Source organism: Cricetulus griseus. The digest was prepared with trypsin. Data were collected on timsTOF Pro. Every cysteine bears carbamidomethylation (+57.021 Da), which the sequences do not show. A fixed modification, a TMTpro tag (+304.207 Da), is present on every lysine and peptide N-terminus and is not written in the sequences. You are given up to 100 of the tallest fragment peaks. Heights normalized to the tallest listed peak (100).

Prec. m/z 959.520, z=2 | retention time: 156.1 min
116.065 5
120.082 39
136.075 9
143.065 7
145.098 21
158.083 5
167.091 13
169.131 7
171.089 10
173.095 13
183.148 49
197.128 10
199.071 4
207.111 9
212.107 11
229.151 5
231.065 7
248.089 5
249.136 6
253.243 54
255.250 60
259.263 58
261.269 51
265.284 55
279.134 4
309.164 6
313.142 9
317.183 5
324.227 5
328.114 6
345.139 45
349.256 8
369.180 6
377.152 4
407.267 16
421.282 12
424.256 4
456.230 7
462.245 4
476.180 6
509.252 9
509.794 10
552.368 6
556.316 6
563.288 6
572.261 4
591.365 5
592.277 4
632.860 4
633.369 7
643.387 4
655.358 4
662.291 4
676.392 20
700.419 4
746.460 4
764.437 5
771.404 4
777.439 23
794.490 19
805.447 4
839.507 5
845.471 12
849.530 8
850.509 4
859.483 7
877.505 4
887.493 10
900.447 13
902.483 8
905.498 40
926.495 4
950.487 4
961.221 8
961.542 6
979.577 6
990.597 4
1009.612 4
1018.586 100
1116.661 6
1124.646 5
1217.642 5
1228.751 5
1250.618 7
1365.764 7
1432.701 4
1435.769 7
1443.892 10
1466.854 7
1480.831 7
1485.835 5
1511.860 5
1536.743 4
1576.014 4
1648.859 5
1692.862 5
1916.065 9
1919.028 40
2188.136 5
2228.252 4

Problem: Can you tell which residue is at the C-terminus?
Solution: D = aspartate.

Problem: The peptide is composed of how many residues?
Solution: 15 residues long.

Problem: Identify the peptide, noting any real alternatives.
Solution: NGSITQIPILTMPND
Assignment confidence: 0.99

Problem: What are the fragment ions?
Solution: 248.089 y(2), 345.139 y(3), 476.180 y(4), 900.447 y(8), 676.392 b(4), 777.439 b(5), 905.498 b(6), 1018.586 b(7), 328.114 y(3)-NH3, 887.493 b(6)-H2O, 877.505 a(6), 324.227 internal-IPI, 556.316 internal-PILTM